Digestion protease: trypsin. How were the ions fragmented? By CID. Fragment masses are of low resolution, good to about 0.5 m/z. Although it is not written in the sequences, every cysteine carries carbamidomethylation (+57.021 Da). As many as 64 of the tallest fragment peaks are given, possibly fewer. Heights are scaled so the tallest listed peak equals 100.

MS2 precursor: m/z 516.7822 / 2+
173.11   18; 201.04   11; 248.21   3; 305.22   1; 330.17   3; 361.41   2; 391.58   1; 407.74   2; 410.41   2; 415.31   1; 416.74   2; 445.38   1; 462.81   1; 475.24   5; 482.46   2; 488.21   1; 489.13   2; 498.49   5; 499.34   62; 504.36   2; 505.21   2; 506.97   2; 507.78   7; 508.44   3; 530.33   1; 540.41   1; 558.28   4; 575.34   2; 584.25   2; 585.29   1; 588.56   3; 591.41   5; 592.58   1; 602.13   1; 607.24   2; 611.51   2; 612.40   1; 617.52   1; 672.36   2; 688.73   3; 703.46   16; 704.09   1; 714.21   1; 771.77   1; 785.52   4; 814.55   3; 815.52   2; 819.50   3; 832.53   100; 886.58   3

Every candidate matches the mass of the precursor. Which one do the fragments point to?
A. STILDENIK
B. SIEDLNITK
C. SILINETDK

Option B: SIEDLNITK. How many b and y ions match? 3 for A, 14 for B and 5 for C.

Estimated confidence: 0.99
What each peak is:
832.53 y7+
173.11 a2+
703.46 y6+
201.04 b2+
507.78 precursor-H2O++
475.24 y4+
785.52 b7+
558.28 b5+
814.55 y7-H2O+
248.21 y2+
886.58 b8+
588.56 y5+
330.17 b3+
416.74 y7++
361.41 y3+